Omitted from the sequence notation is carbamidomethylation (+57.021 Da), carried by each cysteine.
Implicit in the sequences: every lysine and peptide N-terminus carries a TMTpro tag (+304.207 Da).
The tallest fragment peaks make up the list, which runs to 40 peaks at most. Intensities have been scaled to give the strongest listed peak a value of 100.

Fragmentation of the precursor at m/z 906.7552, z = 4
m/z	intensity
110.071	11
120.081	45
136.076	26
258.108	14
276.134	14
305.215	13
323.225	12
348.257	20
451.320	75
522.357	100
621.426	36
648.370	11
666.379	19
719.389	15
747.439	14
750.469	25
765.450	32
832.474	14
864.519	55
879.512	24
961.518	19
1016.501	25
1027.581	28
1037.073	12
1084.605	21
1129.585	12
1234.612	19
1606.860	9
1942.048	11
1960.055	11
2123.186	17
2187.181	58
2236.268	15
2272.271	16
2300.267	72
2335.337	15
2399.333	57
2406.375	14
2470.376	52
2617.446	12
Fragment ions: y1 +K 451.320, y2 +A 522.357, y3 +V 621.426, y4 +E 750.469, y5 +E 879.512, b3 +M[+15.9949]IT 666.379, b4 +V 765.450, b5 +V 864.519, b6 +Y 1027.581, b7 +G 1084.605, b15 1960.055, b16^2 +L 1037.073, b17 +N 2187.181, b18 +L 2300.267, b19 +V 2399.333, b20 +A 2470.376, b21 +F 2617.446, b3-H2O 648.370, b4-H2O 747.439, b15-H2O 1942.048, b17-CH4SO 2123.186, b18-CH4SO 2236.268, b19-CH4SO 2335.337, b20-CH4SO 2406.375, a18 2272.271, internal QE 258.108, internal FQ 276.134, immonium H 110.071, immonium F 120.081, immonium Y 136.076, cleaved tag 305.215
Sequences that fit:
#1 M[+15.9949]ITVVYGPDLVNISHLNLVAFQEEVAK (99%)
PTMs: oxidation on M1 | Formula: C153[13C]14H269N35[15N]4O47S | Precursor error: -0.4 ppm | Explained intensity: 86% | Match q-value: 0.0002 | Protein: 1-phosphatidylinositol 4,5-bisphosphate phosphodiesterase beta-1 (Plcb1, P10687) | Protein positions: 102-128 | Protein's organism: Rattus norvegicus | Order not shown by the fragments: M1-T3, P8-H15

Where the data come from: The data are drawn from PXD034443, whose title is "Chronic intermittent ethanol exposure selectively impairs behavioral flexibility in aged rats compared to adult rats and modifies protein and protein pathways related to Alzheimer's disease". The sample originates from Rattus norvegicus. Experimental condition: material: hippocampus; time: aged (70 weeks old at start); tmt mix: ethanol gavage and water gavage rats; fraction: 10. The protease used was trypsin. The peptides were measured on Q Exactive HF.